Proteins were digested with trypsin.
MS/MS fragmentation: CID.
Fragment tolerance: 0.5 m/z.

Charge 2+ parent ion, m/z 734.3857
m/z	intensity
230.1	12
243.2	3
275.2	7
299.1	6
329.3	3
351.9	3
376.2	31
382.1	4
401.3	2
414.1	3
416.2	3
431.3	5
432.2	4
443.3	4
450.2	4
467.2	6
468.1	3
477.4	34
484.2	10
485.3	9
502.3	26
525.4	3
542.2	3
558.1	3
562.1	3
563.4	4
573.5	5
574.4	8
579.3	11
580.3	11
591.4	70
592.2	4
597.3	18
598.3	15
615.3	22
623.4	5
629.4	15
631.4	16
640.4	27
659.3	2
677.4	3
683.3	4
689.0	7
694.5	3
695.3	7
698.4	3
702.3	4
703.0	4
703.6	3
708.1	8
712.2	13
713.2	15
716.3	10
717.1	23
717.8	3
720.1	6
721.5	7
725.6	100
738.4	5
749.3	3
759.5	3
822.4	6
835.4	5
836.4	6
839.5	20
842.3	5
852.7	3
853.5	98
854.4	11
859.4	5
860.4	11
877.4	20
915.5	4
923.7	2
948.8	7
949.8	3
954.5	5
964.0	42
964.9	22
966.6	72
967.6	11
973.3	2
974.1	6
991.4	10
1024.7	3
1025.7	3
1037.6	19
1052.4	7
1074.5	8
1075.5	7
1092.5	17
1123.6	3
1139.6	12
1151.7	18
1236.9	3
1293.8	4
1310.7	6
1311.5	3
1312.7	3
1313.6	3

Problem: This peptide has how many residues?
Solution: 11 residues in total.

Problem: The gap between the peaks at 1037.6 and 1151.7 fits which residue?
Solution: Observed difference: 114.1. Matching residue: asparagine (N). Residue mass: 114.0.

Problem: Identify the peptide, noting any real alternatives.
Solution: TSQNALDFNTK(tmt)
Posterior probability: 99%
Other possibilities: none

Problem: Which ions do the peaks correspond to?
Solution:
725.6 → parent-H2O²⁺
853.5 → y5
966.6 → y6
591.4 → y3
477.4 → y2
376.2 → y1
640.4 → y9²⁺
502.3 → b5
615.3 → b6
877.4 → b8
1037.6 → y7
1151.7 → y8
597.3 → b6-H2O
1092.5 → b10
631.4 → y9-H2O²⁺
860.4 → b8-NH3
967.6 → y6 M+1
854.4 → y5 M+1
991.4 → b9
484.2 → b5-H2O
1074.5 → b10-H2O
574.4 → y3-NH3
721.5 → y4-NH3
299.1 → b3-H2O
431.3 → b4
859.4 → b8-H2O
835.4 → y5-H2O
738.4 → y4
592.2 → y3 M+1
702.3 → a7
414.1 → b4-NH3

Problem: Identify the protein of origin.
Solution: Phospholipid-transporting ATPase IA (ATP8A1, Q9Y2Q0, Homo sapiens), residues 929 to 939; it is shared, with other genes numbering 1.

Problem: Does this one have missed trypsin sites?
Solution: Count: 0.

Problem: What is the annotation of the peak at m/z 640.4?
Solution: m/z 640.4 is identified as y9²⁺, representing the last 9 residues (QNALDFNTK), charge 2+.

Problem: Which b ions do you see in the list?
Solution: b4, b5, b6, b8, b9 and b10.